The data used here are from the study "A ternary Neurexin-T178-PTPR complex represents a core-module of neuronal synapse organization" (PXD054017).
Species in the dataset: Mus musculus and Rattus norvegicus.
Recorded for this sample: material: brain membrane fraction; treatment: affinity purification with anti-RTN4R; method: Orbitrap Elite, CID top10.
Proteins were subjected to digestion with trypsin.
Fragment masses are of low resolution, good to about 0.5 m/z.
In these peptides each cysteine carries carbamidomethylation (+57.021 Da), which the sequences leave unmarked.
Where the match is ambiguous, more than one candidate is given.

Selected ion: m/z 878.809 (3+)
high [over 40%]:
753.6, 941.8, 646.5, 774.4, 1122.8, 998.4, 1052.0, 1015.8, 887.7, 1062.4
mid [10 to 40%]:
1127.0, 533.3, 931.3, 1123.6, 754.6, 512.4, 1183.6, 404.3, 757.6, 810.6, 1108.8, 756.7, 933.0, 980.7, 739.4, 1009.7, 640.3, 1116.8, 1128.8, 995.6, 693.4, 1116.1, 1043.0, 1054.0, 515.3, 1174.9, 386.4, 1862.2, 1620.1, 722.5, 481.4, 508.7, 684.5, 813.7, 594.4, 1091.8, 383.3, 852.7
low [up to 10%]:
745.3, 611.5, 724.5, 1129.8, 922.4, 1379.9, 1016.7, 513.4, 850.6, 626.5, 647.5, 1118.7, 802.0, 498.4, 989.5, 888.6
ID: (fo)-LQLEQIQQLQQQLQLQLEEQK (85%) or something unlisted (15%)
Formula: C114H192N32O39; Calculated mass: 2633.4024 Da; Cleavages seen: 14 of 20; Source protein: Protein bassoon (Bsn, O88737); Protein positions: 2458-2478
Fragment ions:
383.3,b3+
386.4,y3-H2O+
404.3,y3+
508.7,y8++
512.4,b4+
513.4,b4+ isotope
515.3,y4-H2O+
533.3,y4+
646.5,y5+
647.5,y5+ isotope
753.6,b6+
754.6,b6+ isotope
774.4,y6+
810.6,b13++
813.7,y13++
887.7,y7+
888.6,y7+ isotope
931.3,b15++
941.8,y15++
998.4,y16++
1009.7,b8+
1015.8,y8+
1016.7,y8+ isotope
1052.0,b17++
1062.4,y17++
1122.8,b9+
1123.6,b9+ isotope
1127.0,y18++
1128.8,y9+
1129.8,y9+ isotope
1183.6,y19++
1620.1,b13+